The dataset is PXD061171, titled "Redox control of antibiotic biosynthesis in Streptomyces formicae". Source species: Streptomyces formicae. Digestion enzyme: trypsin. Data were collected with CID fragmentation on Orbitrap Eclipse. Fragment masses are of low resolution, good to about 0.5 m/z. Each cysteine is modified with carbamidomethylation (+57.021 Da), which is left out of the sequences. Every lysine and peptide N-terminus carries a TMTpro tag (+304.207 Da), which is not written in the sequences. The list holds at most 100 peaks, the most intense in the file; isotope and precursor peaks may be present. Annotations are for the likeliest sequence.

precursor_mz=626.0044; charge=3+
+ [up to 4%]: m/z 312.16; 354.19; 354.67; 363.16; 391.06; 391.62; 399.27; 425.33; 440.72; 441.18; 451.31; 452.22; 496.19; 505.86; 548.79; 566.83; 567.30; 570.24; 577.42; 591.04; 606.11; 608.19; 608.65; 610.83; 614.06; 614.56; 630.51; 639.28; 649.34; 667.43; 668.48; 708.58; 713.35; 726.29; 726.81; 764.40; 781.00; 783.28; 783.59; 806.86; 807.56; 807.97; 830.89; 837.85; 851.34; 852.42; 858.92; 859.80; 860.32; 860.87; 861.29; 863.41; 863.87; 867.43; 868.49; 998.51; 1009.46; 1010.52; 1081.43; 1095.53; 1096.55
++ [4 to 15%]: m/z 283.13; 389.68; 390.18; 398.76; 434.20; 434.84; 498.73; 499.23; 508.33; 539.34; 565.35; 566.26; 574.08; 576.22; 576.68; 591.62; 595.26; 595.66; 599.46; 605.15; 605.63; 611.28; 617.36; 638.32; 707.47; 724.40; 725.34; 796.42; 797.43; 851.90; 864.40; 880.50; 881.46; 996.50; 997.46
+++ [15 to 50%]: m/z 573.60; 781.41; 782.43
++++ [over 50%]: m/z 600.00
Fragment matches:
- 312.16: y2
- 434.20: b6^2+
- 638.32: b3
- 639.28: b3 13C
- 724.40: y6
- 725.34: b4
- 726.29: b4 13C
- 781.41: y7
- 796.42: b5
- 851.90: b14^2+
- 867.43: b6
- 868.49: b6 13C
- 880.50: y8
- 996.50: b7
- 997.46: b7 13C
- 1009.46: y9
- 1010.52: y9 13C
- 1095.53: b8
Top candidate: YAVSAAEVGGQNLHR
ID confidence: 0.99
PTMs: only the fixed ones
Formula: C75[13C]7H131N23[15N]2O25
Precursor mass error: -0.5 ppm
Explained intensity: 19%
Backbone bonds with an ion: 9 of 14
Residues the ladder does not order: Y1-V3, G10-L13